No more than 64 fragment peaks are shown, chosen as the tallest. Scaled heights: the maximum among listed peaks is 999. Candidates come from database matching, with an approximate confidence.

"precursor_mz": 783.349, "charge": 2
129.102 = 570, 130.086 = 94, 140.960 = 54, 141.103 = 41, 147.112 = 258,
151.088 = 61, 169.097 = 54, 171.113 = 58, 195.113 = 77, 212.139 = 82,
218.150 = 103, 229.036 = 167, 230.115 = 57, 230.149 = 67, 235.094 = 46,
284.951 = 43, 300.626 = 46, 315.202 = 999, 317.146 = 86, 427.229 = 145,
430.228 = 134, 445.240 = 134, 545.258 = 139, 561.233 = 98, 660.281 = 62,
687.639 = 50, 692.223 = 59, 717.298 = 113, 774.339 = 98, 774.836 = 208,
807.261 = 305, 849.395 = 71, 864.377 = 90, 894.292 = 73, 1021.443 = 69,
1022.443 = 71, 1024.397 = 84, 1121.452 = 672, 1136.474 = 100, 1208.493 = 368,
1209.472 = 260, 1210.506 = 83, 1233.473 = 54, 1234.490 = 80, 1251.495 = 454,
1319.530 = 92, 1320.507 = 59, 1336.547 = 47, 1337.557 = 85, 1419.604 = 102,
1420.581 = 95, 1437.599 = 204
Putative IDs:
1. KTQSPC(+57.02)FGDDDPAK, 99%
PTMs: carbamidomethylation on C6
Chemical formula: C65H100N18O25S
Theoretical neutral mass: 1564.6828 Da
Intensity explained: 80%
Backbone bonds with an ion: 13 of 13
Residues the ladder does not order: none
Peak identities: 129.102 y1-H2O, 130.086 y1-NH3, 141.103 int. PA-CO, 147.112 y1, 169.097 int. PA, 212.139 b2-H2O, 218.150 y2, 230.115 int. TQ, 230.149 b2, 315.202 y3, 317.146 int. TQS, 427.229 b4-H2O, 430.228 y4, 445.240 b4, 545.258 y5, 561.233 y10^2, 660.281 y6, 717.298 y7, 774.339 precursor-H2O^2, 774.836 precursor-NH3^2, 849.395 b7, 864.377 y8, 1021.443 b9, 1022.443 b9 13C, 1024.397 y9, 1121.452 y10, 1136.474 b10, 1208.493 y11, 1233.473 b11-H2O, 1234.490 b11-NH3, 1251.495 b11, 1319.530 y12-NH3, 1336.547 y12, 1419.604 b13, 1420.581 y13-NH3, 1437.599 y13

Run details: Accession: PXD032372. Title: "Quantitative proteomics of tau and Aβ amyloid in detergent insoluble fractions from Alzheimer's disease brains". This one is from Homo sapiens. Recorded for this sample: material: frontal cortex; clinical group: Alzheimer's disease. The peptides result from digestion with Lys-N. For these measurements the instrument was Orbitrap Eclipse and fragmentation was done by HCD.